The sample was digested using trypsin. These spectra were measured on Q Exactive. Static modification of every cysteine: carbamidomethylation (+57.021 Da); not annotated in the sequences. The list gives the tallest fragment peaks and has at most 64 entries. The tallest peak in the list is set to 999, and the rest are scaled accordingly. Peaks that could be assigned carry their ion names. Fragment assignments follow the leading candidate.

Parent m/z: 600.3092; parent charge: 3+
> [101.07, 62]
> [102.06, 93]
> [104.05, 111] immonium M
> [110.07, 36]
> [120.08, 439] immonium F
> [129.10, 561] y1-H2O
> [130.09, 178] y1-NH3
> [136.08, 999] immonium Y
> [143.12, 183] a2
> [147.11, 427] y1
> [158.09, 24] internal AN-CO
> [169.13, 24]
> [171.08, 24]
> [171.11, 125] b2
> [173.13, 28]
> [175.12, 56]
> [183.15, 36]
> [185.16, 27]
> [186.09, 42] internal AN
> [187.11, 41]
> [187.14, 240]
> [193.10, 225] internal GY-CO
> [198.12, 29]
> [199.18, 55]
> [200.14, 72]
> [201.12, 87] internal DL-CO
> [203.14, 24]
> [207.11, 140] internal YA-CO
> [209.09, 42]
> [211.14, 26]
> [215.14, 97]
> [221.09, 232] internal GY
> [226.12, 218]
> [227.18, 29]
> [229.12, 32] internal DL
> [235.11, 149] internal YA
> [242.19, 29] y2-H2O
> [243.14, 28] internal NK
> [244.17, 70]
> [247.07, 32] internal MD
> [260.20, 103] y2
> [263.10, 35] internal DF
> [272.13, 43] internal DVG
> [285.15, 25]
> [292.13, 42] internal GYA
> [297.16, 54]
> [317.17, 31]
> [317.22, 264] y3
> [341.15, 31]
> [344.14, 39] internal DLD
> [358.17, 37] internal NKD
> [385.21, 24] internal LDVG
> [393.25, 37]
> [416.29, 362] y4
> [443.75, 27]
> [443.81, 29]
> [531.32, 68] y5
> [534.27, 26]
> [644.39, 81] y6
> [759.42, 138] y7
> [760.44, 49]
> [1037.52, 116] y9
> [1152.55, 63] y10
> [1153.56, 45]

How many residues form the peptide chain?
The peptide is 16 residues long.

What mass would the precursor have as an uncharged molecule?
1797.906 Da, the result of (m/z minus 1.00728) times 3.

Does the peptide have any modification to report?
No, none to report.

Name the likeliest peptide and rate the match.
1) IGYANKDFMDLDVGLK (confidence 0.99)